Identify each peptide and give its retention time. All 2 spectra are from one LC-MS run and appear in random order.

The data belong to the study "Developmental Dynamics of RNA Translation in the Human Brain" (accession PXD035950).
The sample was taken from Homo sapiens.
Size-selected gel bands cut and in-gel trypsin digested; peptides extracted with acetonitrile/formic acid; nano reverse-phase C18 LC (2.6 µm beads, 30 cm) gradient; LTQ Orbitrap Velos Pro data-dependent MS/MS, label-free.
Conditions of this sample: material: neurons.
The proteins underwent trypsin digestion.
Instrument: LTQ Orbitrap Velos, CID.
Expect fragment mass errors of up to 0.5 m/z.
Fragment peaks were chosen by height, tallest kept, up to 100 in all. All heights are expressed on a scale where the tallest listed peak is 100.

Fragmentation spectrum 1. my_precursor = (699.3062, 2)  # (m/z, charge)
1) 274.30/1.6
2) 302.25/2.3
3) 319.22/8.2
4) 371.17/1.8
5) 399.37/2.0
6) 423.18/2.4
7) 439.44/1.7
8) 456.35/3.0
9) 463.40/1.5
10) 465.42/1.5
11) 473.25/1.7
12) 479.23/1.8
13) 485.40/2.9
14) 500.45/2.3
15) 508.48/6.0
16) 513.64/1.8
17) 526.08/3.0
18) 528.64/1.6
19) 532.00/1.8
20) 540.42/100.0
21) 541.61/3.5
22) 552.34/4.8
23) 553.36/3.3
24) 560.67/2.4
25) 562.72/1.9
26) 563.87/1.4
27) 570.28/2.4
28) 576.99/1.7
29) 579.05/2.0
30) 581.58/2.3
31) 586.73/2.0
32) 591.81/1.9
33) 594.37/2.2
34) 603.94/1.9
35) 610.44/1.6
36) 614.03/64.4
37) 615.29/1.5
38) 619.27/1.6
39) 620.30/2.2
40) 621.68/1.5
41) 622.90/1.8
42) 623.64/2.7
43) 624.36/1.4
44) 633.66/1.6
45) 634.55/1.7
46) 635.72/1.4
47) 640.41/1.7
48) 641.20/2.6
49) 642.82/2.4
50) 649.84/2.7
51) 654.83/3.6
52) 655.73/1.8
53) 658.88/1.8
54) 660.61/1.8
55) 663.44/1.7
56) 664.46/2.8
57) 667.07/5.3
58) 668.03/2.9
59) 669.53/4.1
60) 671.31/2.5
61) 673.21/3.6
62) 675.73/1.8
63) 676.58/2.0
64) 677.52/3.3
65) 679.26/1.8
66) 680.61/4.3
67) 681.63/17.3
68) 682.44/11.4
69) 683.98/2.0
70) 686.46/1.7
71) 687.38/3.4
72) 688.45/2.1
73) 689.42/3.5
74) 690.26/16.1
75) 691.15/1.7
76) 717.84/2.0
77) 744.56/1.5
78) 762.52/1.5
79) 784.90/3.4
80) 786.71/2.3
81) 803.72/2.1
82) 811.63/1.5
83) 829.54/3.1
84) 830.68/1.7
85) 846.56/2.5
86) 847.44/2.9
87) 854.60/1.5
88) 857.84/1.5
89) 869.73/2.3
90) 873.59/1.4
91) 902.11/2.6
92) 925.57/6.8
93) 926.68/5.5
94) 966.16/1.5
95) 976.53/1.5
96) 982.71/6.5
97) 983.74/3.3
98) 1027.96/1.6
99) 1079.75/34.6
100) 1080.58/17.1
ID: GNFPGPFEEEM(+15.99)K (0.99)
Explained peaks: 302.25 b3-NH3, 319.22 b3, 456.35 b5-NH3, 540.42 y9²⁺, 614.03 y10²⁺, 664.46 y5-NH3, 681.63 y5, 690.26 parent-H2O²⁺, 829.54 b8-NH3, 830.68 b8-NH3 isotope, 846.56 b8, 925.57 y7, 982.71 y8, 983.74 y8 isotope, 1079.75 y9, 1080.58 y9 isotope
Elution time: 61.0 minutes

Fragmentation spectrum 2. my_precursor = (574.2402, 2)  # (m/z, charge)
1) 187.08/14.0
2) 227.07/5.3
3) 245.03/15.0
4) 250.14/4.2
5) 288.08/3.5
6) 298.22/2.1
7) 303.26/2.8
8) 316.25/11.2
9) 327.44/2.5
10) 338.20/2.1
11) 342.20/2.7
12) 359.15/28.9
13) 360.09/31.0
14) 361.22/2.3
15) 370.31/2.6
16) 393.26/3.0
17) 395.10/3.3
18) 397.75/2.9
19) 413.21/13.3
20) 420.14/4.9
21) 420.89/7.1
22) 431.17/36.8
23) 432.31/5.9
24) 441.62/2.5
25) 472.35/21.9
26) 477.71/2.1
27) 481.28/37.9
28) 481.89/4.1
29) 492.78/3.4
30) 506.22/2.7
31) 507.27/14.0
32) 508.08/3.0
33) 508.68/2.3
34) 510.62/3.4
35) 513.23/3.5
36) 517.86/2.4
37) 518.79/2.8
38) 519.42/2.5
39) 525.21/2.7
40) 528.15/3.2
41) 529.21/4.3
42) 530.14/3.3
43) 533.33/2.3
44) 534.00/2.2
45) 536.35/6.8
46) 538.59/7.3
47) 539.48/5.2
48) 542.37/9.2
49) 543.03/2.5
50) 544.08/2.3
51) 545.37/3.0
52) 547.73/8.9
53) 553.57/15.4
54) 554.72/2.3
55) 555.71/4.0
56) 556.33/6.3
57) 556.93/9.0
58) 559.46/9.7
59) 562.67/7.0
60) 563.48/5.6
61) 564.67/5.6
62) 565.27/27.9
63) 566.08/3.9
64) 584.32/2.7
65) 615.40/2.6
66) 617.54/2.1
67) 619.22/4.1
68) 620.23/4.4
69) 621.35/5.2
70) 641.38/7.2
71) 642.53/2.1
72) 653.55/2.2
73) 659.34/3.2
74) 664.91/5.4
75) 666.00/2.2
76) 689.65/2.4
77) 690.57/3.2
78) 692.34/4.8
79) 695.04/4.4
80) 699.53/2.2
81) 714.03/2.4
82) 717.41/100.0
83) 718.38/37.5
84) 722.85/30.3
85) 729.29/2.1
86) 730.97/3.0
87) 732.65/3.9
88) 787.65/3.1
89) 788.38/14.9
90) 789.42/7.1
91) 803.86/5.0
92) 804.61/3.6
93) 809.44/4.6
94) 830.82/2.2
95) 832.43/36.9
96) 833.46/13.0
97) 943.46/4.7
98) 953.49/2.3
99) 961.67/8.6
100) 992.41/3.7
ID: ADEDPIM(+15.99)GFH (0.99)
Explained peaks: 187.08 b2, 298.22 b3-H2O, 303.26 y2, 316.25 b3, 342.20 y3-H2O, 359.15 y6²⁺, 360.09 y3, 361.22 y3 isotope, 413.21 b4-H2O, 431.17 b4, 432.31 b4 isotope, 472.35 y8-H2O²⁺, 481.28 y8²⁺, 507.27 y4, 508.08 y4 isotope, 565.27 parent-H2O²⁺, 641.38 b6, 642.53 b6 isotope, 717.41 y6, 718.38 y6 isotope, 788.38 b7, 789.42 b7 isotope, 832.43 y7, 833.46 y7 isotope, 943.46 y8-H2O, 992.41 b9
Elution time: 54.1 minutes